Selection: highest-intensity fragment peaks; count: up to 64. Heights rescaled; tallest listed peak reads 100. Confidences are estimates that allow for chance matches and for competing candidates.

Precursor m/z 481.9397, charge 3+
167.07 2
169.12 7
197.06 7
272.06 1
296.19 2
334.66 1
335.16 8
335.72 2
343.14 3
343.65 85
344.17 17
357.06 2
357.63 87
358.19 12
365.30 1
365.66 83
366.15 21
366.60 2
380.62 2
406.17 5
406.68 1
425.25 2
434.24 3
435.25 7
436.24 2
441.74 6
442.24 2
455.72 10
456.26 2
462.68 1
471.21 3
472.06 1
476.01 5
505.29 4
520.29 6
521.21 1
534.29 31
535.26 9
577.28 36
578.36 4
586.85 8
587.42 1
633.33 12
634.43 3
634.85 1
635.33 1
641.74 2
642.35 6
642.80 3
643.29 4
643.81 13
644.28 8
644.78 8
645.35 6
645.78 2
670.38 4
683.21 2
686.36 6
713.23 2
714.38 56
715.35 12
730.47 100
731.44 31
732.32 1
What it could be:
1) (tmtpro)-SQGHPVVYPR | 99%
Mods: a TMTpro tag on the N-terminus | Molecular formula: C59[13C]7H103N17[15N]2O17 | Precursor mass error: +1.2 ppm | Bond coverage: 7 of 9 | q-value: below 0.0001 | Source protein: Citrate synthase (KY5_2891c, A0A291Q874) | Position in protein: 183-192 | Protein's organism: Streptomyces formicae | Neutral mass: 1442.797 Da | Residues the ladder does not order: S1-Q2, P9-R10
Explained peaks:
b4++ 357.63
y6++ 365.66
b5++ 406.17
y7++ 434.24
y3 435.25
y3 M+1 436.24
b6++ 455.72
b7++ 505.29
b2 520.29
b2 M+1 521.21
y4 534.29
y4 M+1 535.26
b3 577.28
b3 M+1 578.36
b8++ 586.85
y5 633.33
y5 M+1 634.43
a4 686.36
b4 714.38
b4 M+1 715.35
y6 730.47
y6 M+1 731.44

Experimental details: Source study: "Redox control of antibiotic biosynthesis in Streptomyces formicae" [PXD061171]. Taxon: Streptomyces formicae. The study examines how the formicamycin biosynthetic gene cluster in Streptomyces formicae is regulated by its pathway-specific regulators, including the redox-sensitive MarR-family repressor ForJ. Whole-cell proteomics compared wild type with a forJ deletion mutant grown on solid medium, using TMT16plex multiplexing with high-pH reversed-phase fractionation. Recorded for this sample: material: whole-cell biomass; medium: SFM agar; time: 5 days growth. The digesting enzyme was trypsin. Fragmentation: CID; instrument: Orbitrap Eclipse. Fragment tolerance: 0.5 m/z.